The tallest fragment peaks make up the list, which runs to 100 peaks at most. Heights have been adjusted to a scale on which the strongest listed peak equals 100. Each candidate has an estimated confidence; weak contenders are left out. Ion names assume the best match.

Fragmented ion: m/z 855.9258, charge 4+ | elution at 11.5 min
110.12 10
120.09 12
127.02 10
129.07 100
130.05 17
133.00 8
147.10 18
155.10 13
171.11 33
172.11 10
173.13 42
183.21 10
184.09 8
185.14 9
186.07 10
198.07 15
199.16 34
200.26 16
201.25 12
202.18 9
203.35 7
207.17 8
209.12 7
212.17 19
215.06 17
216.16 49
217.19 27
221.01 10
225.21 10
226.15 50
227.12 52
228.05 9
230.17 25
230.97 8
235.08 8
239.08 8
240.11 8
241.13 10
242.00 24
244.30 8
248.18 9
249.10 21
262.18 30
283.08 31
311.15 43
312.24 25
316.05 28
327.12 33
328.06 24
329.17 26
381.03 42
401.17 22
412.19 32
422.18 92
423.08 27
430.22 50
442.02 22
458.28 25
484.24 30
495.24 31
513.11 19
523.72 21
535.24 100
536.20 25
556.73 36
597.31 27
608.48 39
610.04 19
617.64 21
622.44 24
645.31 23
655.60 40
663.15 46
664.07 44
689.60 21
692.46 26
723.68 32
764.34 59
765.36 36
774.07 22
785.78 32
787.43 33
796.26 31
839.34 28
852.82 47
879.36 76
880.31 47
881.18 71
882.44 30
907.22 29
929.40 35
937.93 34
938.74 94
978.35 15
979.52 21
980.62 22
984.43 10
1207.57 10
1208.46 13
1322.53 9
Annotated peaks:
* 120.09 = imm F
* 129.07 = y1-H2O
* 147.10 = y1
* 198.07 = b2-H2O
* 216.16 = b2
* 262.18 = y2
* 311.15 = b3-H2O
* 329.17 = b3
* 412.19 = b4-H2O
* 422.18 = y3
* 423.08 = y3 isotope
* 430.22 = b4
* 535.24 = y4
* 536.20 = y4 isotope
* 645.31 = y5-H2O
* 663.15 = y5
* 764.34 = y6
* 765.36 = y6 isotope
* 774.07 = y14++
* 852.82 = b15++
* 879.36 = y7
* 880.31 = y7 isotope
* 881.18 = b16++
* 937.93 = b17++
* 978.35 = y8
* 1207.57 = y11
Rank 1: SKLTPKPETSFEENDGNIILGATVDTQLC(cam)DK
Assignment confidence: 99%
Alternatives: none close
Elemental formula: C146H238N38O54S
Monoisotopic mass: 3419.6766 Da
Precursor error: -0.7 ppm
Share of listed intensity explained: 40%
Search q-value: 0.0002
Observed mass: 3419.674 Da
Order taken from the database: S1-K2, P5-D15, G21-T23

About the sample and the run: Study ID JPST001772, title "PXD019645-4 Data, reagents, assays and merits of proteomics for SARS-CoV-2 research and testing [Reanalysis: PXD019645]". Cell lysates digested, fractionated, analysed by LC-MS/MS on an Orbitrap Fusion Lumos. Digestion protease: trypsin. Acquisition instrument: Orbitrap Fusion Lumos. The fragment scans are low resolution (about ±0.5 m/z).